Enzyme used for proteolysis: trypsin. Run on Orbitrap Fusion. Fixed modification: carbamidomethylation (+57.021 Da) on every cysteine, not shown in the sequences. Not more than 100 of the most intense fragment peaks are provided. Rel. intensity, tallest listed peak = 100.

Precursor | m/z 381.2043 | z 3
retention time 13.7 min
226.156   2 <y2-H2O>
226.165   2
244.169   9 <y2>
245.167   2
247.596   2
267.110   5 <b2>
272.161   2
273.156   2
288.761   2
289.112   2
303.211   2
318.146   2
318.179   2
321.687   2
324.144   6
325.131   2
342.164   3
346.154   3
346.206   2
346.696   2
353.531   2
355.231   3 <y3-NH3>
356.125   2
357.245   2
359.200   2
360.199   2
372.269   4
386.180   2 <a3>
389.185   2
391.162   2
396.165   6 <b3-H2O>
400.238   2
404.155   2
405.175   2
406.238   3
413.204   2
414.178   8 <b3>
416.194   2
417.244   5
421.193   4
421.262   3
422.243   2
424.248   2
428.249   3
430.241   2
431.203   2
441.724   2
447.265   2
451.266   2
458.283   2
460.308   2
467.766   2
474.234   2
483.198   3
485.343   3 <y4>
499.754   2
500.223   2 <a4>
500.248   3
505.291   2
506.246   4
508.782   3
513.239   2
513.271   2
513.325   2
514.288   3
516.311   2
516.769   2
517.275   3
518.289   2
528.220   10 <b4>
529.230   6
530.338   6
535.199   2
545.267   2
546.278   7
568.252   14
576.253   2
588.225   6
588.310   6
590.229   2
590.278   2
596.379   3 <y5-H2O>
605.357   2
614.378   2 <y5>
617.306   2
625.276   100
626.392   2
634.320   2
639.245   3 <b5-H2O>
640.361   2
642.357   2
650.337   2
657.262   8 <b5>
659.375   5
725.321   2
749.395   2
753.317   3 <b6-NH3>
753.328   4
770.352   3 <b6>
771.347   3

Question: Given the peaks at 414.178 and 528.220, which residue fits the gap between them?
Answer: The distance between the peaks is 114.042, which fits the residue mass of asparagine (N), 114.043.

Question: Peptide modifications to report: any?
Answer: None to report.

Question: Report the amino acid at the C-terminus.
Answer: That is lysine (K).

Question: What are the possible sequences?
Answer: HEFNELKPK
ID confidence: very strong

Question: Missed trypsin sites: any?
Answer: No, none.

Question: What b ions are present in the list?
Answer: b2, b3, b4, b5 and b6.

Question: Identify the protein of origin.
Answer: Protein translocase subunit SecA (secA, A0A444W406, Flavobacterium anhuiense), residues 326 to 334.

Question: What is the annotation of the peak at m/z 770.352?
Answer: Peak m/z 770.352 -> b6: the first 6 residues (HEFNEL), charge 1+.